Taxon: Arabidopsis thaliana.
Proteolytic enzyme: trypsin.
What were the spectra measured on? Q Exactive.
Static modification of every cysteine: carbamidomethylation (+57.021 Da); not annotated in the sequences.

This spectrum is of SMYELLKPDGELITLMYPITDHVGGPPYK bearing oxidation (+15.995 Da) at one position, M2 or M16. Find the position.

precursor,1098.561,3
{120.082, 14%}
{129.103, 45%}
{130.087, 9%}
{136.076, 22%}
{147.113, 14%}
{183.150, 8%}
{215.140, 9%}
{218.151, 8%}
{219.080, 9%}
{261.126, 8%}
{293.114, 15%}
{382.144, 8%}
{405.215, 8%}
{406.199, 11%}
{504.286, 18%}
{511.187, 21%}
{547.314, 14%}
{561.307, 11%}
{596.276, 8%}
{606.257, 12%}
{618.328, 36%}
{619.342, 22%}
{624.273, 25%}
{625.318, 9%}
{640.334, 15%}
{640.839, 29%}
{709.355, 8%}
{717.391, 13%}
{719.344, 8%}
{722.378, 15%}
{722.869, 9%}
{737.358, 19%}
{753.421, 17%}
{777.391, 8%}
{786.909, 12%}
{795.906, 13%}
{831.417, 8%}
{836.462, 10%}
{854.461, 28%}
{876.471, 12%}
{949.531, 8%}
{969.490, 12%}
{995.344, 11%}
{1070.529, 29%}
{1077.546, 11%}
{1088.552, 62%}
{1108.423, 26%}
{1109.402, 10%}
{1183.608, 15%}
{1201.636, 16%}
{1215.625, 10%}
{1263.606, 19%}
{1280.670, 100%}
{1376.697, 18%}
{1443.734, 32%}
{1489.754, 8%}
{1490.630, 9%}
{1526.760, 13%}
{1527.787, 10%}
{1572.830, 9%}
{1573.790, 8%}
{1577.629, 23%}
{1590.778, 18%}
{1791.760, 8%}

The modification must be on M16, not on M2, to fit b4+ at 511.187, b5+ at 624.273 and b11+ at 1263.606. The peptide is SMYELLKPDGELITLM(+15.99)YPITDHVGGPPYK; the site is M16.

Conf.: confident, 99%
Interpreted peaks: 129.103 y1-H2O+, 130.087 y1-NH3+, 136.076 imm Y, 147.113 y1+, 215.140 int IT, 219.080 b2+, 261.126 int LM(+15.99), 293.114 int YE, 382.144 b3+, 406.199 int YEL, 504.286 y4+, 511.187 b4+, 561.307 y5+, 596.276 a5+, 606.257 b5-H2O+, 618.328 y6+, 624.273 b5+, 625.318 int PDGELI, 640.839 y12++, 717.391 y7+, 719.344 b6-H2O+, 722.378 y13++, 737.358 b6+, 786.909 b14-H2O++, 795.906 b14++, 854.461 y8+, 969.490 y9+, 1070.529 y10+, 1077.546 b9+, 1183.608 y11+, 1263.606 b11+, 1280.670 y12+, 1376.697 b12+, 1443.734 y13+, 1489.754 b13+, 1572.830 b14-H2O+, 1573.790 b14-NH3+, 1590.778 b14+